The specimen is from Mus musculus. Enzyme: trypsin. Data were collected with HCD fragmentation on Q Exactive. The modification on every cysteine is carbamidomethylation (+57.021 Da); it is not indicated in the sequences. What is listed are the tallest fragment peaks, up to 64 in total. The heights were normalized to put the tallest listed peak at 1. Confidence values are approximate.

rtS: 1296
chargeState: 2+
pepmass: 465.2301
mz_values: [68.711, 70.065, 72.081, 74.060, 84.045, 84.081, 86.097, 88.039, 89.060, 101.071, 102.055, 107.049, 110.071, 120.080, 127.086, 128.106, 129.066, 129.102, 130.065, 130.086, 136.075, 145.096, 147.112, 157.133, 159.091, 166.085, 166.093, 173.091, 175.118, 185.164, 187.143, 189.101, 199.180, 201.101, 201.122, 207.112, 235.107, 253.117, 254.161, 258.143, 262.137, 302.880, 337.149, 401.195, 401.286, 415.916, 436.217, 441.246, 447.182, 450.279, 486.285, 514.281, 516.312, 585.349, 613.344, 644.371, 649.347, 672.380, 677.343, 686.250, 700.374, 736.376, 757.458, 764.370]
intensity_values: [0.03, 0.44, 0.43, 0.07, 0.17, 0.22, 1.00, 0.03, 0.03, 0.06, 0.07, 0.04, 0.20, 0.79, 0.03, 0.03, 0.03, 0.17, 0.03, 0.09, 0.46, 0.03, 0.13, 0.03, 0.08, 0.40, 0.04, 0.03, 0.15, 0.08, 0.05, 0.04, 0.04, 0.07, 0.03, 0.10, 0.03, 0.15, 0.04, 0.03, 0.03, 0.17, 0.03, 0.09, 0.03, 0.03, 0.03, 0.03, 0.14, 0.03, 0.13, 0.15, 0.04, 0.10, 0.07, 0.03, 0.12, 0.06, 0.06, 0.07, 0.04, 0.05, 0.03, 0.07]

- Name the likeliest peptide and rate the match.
  RPM(+15.99)LYSF (good, 95%)

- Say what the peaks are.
  immonium P (70.065); immonium L/I (86.097); immonium F (120.080); immonium Y (136.075); y1 (166.085); y2-H2O (235.107); y2 (253.117); b2 (254.161); b3 (401.195); b4-CH4SO (450.279); a4 (486.285); b4 (514.281); b5-CH4SO (613.344); a5 (649.347); b5 (677.343); b6-CH4SO (700.374); a6 (736.376); b6 (764.370)

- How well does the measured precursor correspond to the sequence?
  The mass error is -2.2 ppm, as the calculated m/z is 465.2311.